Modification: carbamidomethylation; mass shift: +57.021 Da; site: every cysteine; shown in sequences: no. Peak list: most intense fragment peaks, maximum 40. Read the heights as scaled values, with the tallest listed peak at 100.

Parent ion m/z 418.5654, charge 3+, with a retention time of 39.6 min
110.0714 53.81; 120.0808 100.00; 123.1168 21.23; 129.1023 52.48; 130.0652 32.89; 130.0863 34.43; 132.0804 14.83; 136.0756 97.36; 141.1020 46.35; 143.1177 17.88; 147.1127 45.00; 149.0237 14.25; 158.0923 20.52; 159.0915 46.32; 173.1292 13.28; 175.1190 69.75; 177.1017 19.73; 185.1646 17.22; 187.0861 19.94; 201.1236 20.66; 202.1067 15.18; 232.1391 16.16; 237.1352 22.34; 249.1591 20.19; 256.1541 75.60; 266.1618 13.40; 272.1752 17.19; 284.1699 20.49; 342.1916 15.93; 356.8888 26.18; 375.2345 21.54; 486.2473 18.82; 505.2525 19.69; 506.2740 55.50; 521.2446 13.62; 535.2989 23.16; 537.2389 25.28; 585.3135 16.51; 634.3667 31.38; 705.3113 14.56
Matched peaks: 147.11 (y1 +K) | 284.17 (y2 +H) | 486.25 (y4 +AM) | 585.31 (y5 +V) | 129.10 (y1-H2O) | 130.09 (y1-NH3) | 266.16 (y2-H2O) | 110.07 (Imm-H) | 159.09 (Imm-W)
Proposed peptides:
1. QAVAWLVAMHK	90%
PTMs: none | Elemental formula: C58H92N16O13S | Theoretical neutral mass: 1252.6750 Da | Bonds covered: 4 of 10 | Protein's organism: Homo sapiens | Order taken from the database: Q1-L6, A8-M9

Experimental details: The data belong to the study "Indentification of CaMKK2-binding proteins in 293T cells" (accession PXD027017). Material from Homo sapiens was analysed. Sample details: strain: HEK293T; material: cells; genotype: overexpression of Flag-CaMKK2; treatment: pull-down with bait Flag-CaMKK2; extract: anti-Flag immunoprecipitate. Digestion: trypsin. Fragmentation: HCD; instrument: Q Exactive.